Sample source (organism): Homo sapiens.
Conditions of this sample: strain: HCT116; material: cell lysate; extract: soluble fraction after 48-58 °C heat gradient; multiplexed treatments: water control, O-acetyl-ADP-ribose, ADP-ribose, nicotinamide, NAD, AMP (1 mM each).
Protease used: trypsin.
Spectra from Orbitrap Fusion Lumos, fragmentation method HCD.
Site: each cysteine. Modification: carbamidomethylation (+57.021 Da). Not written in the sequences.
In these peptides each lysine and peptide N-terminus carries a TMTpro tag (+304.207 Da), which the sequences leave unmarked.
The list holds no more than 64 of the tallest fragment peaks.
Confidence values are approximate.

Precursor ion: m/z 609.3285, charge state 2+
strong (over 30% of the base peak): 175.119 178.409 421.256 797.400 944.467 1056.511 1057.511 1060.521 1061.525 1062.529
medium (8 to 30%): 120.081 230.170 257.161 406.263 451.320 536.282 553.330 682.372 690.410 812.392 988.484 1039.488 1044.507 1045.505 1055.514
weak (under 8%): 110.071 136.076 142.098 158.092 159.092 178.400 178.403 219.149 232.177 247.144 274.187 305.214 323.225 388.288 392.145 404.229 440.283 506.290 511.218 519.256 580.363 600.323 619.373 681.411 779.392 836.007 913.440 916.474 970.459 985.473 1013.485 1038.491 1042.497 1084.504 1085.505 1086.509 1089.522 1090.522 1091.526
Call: TFEDFVR (confident)
Modified residues: only the fixed ones
Chemical formula: C50[13C]7H85N11[15N]2O16
Calculated monoisotopic mass: 1216.6413 Da
Explained intensity: 39%
Bonds covered: 6 of 6
Taxon: Homo sapiens
Precursor neutral mass: 1216.642 Da
Order not shown by the fragments: none
Fragment annotation:
y3	421.26
b4	797.40
y1	175.12
b5	944.47
F immonium	120.08
y4	536.28
b1	406.26
b3	682.37
b2	553.33
y2-NH3	257.16
y6	812.39
intact tag	305.21
int. FED	392.15
y1-NH3	158.09
a5	916.47
y2	274.19
y3-NH3	404.23
y4-NH3	519.26
prec-H2O++	600.32
b4-H2O	779.39